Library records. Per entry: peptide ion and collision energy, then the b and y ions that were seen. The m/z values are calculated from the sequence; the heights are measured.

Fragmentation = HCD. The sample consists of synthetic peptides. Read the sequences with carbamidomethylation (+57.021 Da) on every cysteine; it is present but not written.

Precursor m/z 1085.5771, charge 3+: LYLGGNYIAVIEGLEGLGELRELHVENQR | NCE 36
175.119 39 y1
277.155 88 b2
303.178 11 y2
390.239 6 b3
417.220 35 y3
447.260 6 b4
546.263 15 y4
590.813 4 y9(2+)
618.325 7 b6
645.331 13 y5
647.355 28 y10(2+)
740.387 11 y12(2+)
781.388 10 b7
782.390 18 y6
796.929 5 y13(2+)
825.440 62 y14(2+)
889.961 5 y15(2+)
895.474 17 y7
946.503 7 y16(2+)
975.014 67 y17(2+)
1024.517 13 y8
1039.535 27 y18(2+)
1096.077 52 y19(2+)
1145.611 49 y20(2+)
1180.628 5 b22(2+)
1181.130 100 y21(2+)
1237.672 56 y22(2+)
1293.702 9 y10
1319.203 16 y23(2+)
1376.225 7 y24(2+)
1404.736 15 y25(2+)
1433.246 41 y26(2+)
1489.788 13 y27(2+)
1775.958 4 b17

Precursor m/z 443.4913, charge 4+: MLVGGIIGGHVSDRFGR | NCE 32
175.119 7 y1
245.132 20 b2
268.159 3 y4(2+)
325.170 2 y8(3+)
363.185 4 y10(3+)
369.188 2 y6(2+)
379.209 4 y3
400.879 10 y11(3+)
401.222 6 b4
418.722 3 y7(2+)
438.574 1 y12(3+)
458.243 2 b5
476.588 3 y14(3+)
487.252 5 y8(2+)
515.763 12 y9(2+)
535.310 7 y4
544.273 100 y10(2+)
547.306 1 y16(3+)
571.327 2 b6
600.815 80 y11(2+)
657.357 5 y12(2+)
685.868 16 y13(2+)
714.379 76 y14(2+)
737.369 2 y6
763.913 5 y15(2+)
836.437 1 y7

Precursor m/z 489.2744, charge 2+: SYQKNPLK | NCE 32
147.113 66 y1
251.103 27 b2
260.197 12 y2
311.153 7 b5(2+)
357.250 65 y3
364.227 16 y6(2+)
379.161 16 b3
445.758 23 y7(2+)
471.293 46 y4
507.256 18 b4
599.388 68 y5
621.299 81 b5
718.352 7 b6
727.446 100 y6
831.436 7 b7

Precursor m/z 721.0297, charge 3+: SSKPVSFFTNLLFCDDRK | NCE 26
147.113 2 y1
175.071 1 b2
303.166 5 b3
303.214 5 y2
418.241 3 y3
420.687 5 y6(2+)
477.229 3 y7(2+)
499.287 2 b5
533.268 2 y4
533.771 2 y8(2+)
548.277 3 b10(2+)
586.320 1 b6
604.819 6 b11(2+)
641.316 2 y10(2+)
693.298 8 y5
714.851 2 y11(2+)
733.388 2 b7
788.385 2 y12(2+)
831.901 9 y13(2+)
840.367 19 y6
880.456 2 b8
881.435 5 y14(2+)
929.961 100 y15(2+)
953.451 12 y7
994.009 2 y16(2+)
1007.988 1 b17(2+)
1066.535 2 y8
1095.547 4 b10
1180.578 2 y9
1208.631 3 b11
1281.626 2 y10
1321.715 1 b12

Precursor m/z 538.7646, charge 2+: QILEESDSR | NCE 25
175.119 2 y1
242.150 28 b2
262.151 47 y2
355.234 6 b3
361.651 4 y6(2+)
377.178 6 y3
418.193 25 y7(2+)
464.210 34 y4
484.277 2 b4
593.253 67 y5
722.295 66 y6
815.378 2 b7
835.379 100 y7
948.463 4 y8

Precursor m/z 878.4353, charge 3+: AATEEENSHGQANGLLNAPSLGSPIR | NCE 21
143.081 1 b2
175.119 1 y1
244.129 2 b3
385.256 5 y3
413.743 24 y8(2+)
449.261 5 y9(2+)
472.288 4 y4
502.214 1 b5
506.283 3 y10(2+)
529.309 12 y5
562.825 6 y11(2+)
577.739 2 b11(2+)
613.258 2 b12(2+)
631.257 2 b6
642.393 3 y6
647.878 1 y13(2+)
670.279 5 b13(2+)
698.790 25 b14(2+)
729.425 3 y7
740.418 2 y15(2+)
755.332 27 b15(2+)
811.874 19 b16(2+)
826.478 100 y8
868.895 17 b17(2+)
897.515 20 y9
904.414 77 b18(2+)
945.003 1 y19(2+)
1002.024 2 y20(2+)
1011.558 41 y10
1052.998 1 b21(2+)
1066.546 3 y21(2+)
1124.642 19 y11
1131.067 2 y22(2+)
1154.471 4 b11
1195.588 2 y23(2+)
1225.508 4 b12
1246.112 1 y24(2+)
1294.748 2 y13
1339.551 3 b13
1396.572 2 b14
1509.656 6 b15
1622.740 3 b16
1736.783 1 b17
1807.821 3 b18

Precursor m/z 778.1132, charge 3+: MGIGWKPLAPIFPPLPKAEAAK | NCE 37
147.113 18 y1
189.069 10 b2
218.150 6 y2
289.187 9 y3
302.153 7 b3
357.711 10 y7(2+)
359.175 6 b4
418.230 7 y4
462.779 14 y9(2+)
489.267 15 y5
511.306 63 y10(2+)
526.292 12 b10(2+)
545.254 14 b5
617.362 7 y6
673.349 11 b6
714.414 100 y7
770.402 10 b7
827.499 14 y8
883.486 11 b8
924.551 66 y9
954.523 62 b9
1021.604 97 y10
1051.576 4 b10
1164.660 17 b11
1168.672 12 y11
1281.757 4 y12
1311.728 7 b12
1378.809 4 y13